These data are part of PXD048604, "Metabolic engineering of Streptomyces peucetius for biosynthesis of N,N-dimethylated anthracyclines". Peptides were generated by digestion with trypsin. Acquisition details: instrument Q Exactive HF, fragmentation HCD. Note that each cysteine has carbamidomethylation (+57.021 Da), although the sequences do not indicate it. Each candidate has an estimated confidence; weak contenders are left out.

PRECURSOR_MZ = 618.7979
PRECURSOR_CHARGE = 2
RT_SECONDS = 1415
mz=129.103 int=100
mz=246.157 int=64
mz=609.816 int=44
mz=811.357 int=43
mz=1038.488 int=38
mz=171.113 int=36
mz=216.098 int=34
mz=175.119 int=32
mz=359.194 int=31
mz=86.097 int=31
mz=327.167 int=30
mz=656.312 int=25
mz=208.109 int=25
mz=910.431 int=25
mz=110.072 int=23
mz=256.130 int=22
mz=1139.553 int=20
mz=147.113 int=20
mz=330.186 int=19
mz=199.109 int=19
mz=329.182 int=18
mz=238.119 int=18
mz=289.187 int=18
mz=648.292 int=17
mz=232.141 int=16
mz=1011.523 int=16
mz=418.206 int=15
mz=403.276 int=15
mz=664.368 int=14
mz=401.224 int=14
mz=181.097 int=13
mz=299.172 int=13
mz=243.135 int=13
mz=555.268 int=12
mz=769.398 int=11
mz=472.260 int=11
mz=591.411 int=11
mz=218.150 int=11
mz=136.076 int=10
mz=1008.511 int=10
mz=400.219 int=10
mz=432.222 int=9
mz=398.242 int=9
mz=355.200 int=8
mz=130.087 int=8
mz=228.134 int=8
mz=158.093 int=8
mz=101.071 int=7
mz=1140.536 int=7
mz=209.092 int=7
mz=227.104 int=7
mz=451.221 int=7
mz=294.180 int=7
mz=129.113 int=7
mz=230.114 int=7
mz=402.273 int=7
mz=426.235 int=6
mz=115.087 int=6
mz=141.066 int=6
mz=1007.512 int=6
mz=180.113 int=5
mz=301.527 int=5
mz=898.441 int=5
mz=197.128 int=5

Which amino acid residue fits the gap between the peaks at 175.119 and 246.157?
The distance between the peaks is 71.038, which fits the residue mass of alanine (A), 71.037.

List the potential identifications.
PTGAVYSEADAR
Match probability: 99%
Competing matches: none found

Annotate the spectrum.
129.11 [imm. R], 136.08 [imm. Y], 158.09 [y1-NH3], 171.11 [a2], 175.12 [y1], 181.10 [b2-H2O], 199.11 [b2], 228.13 [a3], 230.11 [internal TGA], 238.12 [b3-H2O], 246.16 [y2], 256.13 [b3], 299.17 [a4], 327.17 [b4], 329.18 [internal TGAV], 398.24 [a5], 426.24 [b5], 432.22 [y4], 648.29 [y6], 811.36 [y7], 910.43 [y8], 1038.49 [y10]

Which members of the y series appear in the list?
y1, y2, y4, y6, y7, y8 and y10.

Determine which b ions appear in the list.
b2, b3, b4 and b5.